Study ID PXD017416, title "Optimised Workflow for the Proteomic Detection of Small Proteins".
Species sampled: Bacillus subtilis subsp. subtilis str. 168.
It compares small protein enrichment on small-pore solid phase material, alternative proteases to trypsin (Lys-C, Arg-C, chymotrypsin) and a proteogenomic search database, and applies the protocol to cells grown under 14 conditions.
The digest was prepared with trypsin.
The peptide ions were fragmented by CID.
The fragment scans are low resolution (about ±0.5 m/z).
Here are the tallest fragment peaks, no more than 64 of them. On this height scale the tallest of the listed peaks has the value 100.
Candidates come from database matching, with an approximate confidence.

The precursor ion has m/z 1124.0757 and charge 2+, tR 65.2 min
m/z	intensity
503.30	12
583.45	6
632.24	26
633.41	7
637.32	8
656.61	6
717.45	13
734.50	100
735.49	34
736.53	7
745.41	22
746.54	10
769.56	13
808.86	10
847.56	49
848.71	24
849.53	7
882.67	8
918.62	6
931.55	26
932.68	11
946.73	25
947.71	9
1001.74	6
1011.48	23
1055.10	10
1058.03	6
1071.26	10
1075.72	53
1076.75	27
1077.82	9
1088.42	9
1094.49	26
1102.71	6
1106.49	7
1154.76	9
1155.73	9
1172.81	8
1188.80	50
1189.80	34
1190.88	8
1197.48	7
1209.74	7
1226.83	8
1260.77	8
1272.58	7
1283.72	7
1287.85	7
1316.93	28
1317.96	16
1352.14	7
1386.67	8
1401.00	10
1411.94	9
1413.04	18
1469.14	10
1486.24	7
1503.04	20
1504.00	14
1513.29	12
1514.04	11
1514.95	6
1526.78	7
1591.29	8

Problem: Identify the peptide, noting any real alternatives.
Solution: (pyro)-QDYLELWKLEVLPGYQNR
Match confidence: firm

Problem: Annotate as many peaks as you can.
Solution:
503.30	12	b4+
583.45	6	unknown
632.24	26	b5+
633.41	7	b5+ isotope
637.32	8	y5+
656.61	6	unknown
717.45	13	a6+ or y6-NH3+
734.50	100	y6+
735.49	34	y6+ isotope
736.53	7	unknown
745.41	22	b6+
746.54	10	b6+ isotope
769.56	13	unknown
808.86	10	y13++
847.56	49	y7+
848.71	24	y7+ isotope
849.53	7	unknown
882.67	8	unknown
918.62	6	unknown
931.55	26	b7+
932.68	11	b7+ isotope
946.73	25	y8+
947.71	9	y8+ isotope
1001.74	6	unknown
1011.48	23	y16++
1055.10	10	unknown
1058.03	6	unknown
1071.26	10	unknown
1075.72	53	y9+
1076.75	27	y9+ isotope
1077.82	9	unknown
1088.42	9	unknown
1094.49	26	unknown
1102.71	6	unknown
1106.49	7	unknown
1154.76	9	b9-H2O+
1155.73	9	unknown
1172.81	8	b9+
1188.80	50	y10+
1189.80	34	y10+ isotope
1190.88	8	unknown
1197.48	7	unknown
1209.74	7	unknown
1226.83	8	unknown
1260.77	8	unknown
1272.58	7	unknown
1283.72	7	b10-H2O+
1287.85	7	unknown
1316.93	28	y11+
1317.96	16	y11+ isotope
1352.14	7	unknown
1386.67	8	unknown
1401.00	10	b11+
1411.94	9	unknown
1413.04	18	unknown
1469.14	10	unknown
1486.24	7	unknown
1503.04	20	y12+
1504.00	14	y12+ isotope
1513.29	12	unknown
1514.04	11	unknown
1514.95	6	unknown
1526.78	7	unknown
1591.29	8	unknown

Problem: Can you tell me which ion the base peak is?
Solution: m/z 734.50 corresponds to y6+, i.e. the last 6 residues (PGYQNR), charge 1+.

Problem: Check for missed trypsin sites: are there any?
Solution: Uncut after K8; total 1.